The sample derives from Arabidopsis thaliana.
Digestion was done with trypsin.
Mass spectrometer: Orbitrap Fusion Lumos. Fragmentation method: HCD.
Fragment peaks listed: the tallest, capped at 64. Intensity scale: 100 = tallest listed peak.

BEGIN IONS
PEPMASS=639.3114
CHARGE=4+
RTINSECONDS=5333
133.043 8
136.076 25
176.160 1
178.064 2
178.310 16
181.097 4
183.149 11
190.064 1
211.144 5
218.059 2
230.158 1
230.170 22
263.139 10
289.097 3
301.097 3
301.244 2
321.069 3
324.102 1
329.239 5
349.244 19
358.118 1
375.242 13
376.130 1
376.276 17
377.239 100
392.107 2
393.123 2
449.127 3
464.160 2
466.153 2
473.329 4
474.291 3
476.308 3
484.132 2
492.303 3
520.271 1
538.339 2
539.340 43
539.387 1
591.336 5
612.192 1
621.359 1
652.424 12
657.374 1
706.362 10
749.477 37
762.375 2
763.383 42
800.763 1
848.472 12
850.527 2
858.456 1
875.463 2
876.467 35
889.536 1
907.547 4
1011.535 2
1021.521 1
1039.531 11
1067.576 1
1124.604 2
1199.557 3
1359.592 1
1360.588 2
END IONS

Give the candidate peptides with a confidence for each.
* [TMT6plex]-VFDDGIYC[Carbamidomethyl]C[Carbamidomethyl]AGC[Carbamidomethyl]GTPLYK[TMT6plex] (99%)

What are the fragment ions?
133.043 immonium C(cam); 136.076 immonium Y; 183.149 int PL-CO; 190.064 int GC[Carbamidomethyl]-CO; 211.144 int PL; 218.059 int GC[Carbamidomethyl]; 230.170 tag ion; 289.097 int C[Carbamidomethyl]AG; 301.244 a1; 321.069 int C[Carbamidomethyl]C[Carbamidomethyl]; 324.102 int YC[Carbamidomethyl]; 329.239 b1; 375.242 y4++; 376.130 int GC[Carbamidomethyl]GT; 376.276 y1; 392.107 int C[Carbamidomethyl]C[Carbamidomethyl]A; 449.127 int C[Carbamidomethyl]C[Carbamidomethyl]AG; 476.308 b2; 484.132 int YC[Carbamidomethyl]C[Carbamidomethyl]; 539.340 y2; 591.336 b3; 652.424 y3; 706.362 b4; 749.477 y4; 763.383 b5; 848.472 a6; 850.527 y5; 858.456 b6-H2O; 876.467 b6; 889.536 y6-H2O; 907.547 y6; 1011.535 a7; 1021.521 b7-H2O; 1039.531 b7; 1067.576 y7; 1124.604 y8; 1199.557 b8; 1359.592 b9; 1360.588 b9 M+1

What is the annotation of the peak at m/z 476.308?
m/z 476.308 = b2; the first 2 residues (VF), charge 1+.